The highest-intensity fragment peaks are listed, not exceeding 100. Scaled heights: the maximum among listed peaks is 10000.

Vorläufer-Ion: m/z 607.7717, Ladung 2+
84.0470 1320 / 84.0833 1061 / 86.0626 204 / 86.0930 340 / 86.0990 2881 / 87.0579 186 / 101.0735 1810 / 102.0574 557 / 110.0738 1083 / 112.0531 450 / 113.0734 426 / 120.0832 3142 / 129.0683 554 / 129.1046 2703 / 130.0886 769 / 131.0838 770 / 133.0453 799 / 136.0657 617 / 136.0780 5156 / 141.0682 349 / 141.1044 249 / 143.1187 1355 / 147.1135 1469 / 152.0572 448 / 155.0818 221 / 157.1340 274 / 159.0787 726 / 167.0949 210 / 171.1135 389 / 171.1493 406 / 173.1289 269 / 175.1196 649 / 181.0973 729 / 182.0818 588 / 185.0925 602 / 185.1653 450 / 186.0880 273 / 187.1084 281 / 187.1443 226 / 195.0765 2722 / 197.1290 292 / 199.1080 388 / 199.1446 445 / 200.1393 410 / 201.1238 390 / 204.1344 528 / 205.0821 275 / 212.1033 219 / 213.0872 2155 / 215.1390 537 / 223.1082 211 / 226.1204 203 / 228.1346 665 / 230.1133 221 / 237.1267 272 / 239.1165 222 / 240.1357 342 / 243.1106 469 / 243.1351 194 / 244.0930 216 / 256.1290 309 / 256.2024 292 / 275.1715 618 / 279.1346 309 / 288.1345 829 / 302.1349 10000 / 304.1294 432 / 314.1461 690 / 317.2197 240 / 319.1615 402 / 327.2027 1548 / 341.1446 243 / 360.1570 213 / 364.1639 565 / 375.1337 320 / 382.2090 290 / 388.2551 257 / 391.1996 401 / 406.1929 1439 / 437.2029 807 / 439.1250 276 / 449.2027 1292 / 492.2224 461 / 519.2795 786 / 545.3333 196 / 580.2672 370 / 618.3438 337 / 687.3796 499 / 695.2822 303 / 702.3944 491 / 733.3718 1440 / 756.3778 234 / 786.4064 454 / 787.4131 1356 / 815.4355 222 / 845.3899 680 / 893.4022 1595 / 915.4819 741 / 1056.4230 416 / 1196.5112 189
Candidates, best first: {"GTYC(cam)DVISGDK": 0.99}
Mods: carbamidomethylation on C4
Formula: C50H79N13O20S
Monoisotopic mass: 1213.5285 Da
Precursor error: +0.3 ppm
Share of listed intensity explained: 37%
Bond coverage: 8 of 10
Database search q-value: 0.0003
Order not shown by the fragments: G1-T2, G9-D10
Identified fragments:
* 302.1349 = y3-17
* 136.0780 = imm. Y
* 86.0990 = imm. L/I
* 893.4022 = y8
* 147.1135 = y1
* 733.3718 = y7
* 406.1929 = y4
* 519.2795 = y5
* 131.0838 = a2
* 130.0886 = y1-17
* 159.0787 = b2
* 304.1294 = b3-18
* 319.1615 = y3
* 141.0682 = b2-18
* 618.3438 = y6
* 375.1337 = C(cam)DV internal
* 439.1250 = YC(cam)D internal

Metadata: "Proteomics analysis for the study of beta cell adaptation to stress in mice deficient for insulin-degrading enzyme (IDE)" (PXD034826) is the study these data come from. The sample under study is from Mus musculus. Cleaved with trypsin. Source instrument: timsTOF. Processing: isotope clusters collapsed and converted to charge 1; other peaks left as measured.